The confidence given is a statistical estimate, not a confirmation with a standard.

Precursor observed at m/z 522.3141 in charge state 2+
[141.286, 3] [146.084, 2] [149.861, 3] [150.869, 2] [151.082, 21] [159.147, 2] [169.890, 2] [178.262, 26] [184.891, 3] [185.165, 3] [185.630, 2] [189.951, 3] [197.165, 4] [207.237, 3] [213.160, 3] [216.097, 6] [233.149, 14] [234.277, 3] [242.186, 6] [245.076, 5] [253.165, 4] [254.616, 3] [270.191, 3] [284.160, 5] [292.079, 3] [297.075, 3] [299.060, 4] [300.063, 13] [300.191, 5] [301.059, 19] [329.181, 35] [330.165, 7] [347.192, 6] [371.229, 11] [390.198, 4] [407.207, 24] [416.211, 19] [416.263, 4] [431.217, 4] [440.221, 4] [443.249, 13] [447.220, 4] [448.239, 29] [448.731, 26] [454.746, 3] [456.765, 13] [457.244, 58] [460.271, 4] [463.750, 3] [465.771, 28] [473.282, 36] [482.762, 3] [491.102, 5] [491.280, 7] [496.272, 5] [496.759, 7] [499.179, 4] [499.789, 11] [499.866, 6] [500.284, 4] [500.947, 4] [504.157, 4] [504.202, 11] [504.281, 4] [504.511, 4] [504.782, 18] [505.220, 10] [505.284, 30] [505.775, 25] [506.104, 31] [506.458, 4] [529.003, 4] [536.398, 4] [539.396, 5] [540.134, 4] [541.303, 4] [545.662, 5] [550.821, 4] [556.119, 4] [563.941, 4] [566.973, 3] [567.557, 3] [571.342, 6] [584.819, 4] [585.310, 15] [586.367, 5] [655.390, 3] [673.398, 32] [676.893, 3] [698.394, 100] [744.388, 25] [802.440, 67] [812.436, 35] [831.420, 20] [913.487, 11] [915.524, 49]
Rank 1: KLESIGQRI (confidence 0.99)
PTMs: none | Precursor mass error: +0.1 ppm | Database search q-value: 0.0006 | Source protein: Phosphatidylinositol 3,4,5-trisphosphate-dependent Rac exchanger 1 protein (PREX1, Q8TCU6) | Order not fixed by the main ion series: Q7-R8
Fragment matches:
m/z 802.440: y_7
m/z 915.524: y_8
m/z 473.282: y_4
m/z 673.398: y_6
m/z 443.249: int. LESI
m/z 456.765: b_8^2
m/z 371.229: b_3
m/z 330.165: int. LES
m/z 242.186: b_2
m/z 571.342: b_5
m/z 586.367: y_5
m/z 416.263: y_3
m/z 655.390: y_6-H2O
m/z 270.191: y_2-H2O

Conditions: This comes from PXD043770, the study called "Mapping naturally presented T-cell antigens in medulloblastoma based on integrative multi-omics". The biological material was derived from Homo sapiens. No digest: the peptides were measured without adding a protease. Instrument: Orbitrap Fusion Lumos, CID.